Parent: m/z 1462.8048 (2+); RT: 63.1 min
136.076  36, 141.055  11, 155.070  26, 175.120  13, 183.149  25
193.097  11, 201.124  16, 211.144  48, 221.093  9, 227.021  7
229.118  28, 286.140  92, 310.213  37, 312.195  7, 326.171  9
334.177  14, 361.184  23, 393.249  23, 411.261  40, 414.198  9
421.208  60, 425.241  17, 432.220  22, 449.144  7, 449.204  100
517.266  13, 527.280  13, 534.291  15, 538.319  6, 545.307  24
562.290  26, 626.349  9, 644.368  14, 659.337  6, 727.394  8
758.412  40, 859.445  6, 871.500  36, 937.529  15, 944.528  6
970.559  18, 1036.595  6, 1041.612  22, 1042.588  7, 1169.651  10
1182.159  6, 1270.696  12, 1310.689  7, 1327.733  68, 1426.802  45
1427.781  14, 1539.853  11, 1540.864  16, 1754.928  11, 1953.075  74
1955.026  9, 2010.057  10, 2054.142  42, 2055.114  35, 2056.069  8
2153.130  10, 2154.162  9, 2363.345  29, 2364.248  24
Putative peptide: DLGYIPLVTPTSQIVGTQAVLNVLAGER
Confidence in the match: high, 99%
Formula: C131H218N34O41 | Explained intensity: 77% | Backbone bonds with an ion: 20 of 27 | Neutral mass: 2923.595 Da
Peak labels:
136.076,imm. Y
175.120,y1
183.149,int. IP-28
193.097,int. GY-28
201.124,a2
211.144,int. IP
221.093,int. GY
229.118,b2
286.140,b3
310.213,int. PLV
334.177,int. LGY
361.184,y3
411.261,int. PLVT
414.198,int. PTSQ
421.208,a4
432.220,y4
449.204,b4
527.280,int. PTSQI
534.291,a5
545.307,y5
562.290,b5
626.349,int. PTSQIV
644.368,y6
659.337,b6
758.412,y7
871.500,b8
970.559,y9
1041.612,y10
1169.651,y11
1182.159,y23^2
1270.696,y12
1310.689,y13-17
1327.733,y13
1426.802,y14
1953.075,y19
1955.026,b19
2054.142,b20
2363.345,y23

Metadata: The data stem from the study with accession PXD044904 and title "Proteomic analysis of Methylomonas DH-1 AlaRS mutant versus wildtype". Biological source: Methylomonas sp. Sample details: strain: DH-1; material: cells; medium: nitrate mineral salts medium with 20% methane. Proteolysis: trypsin. Acquired on Q Exactive Plus with HCD.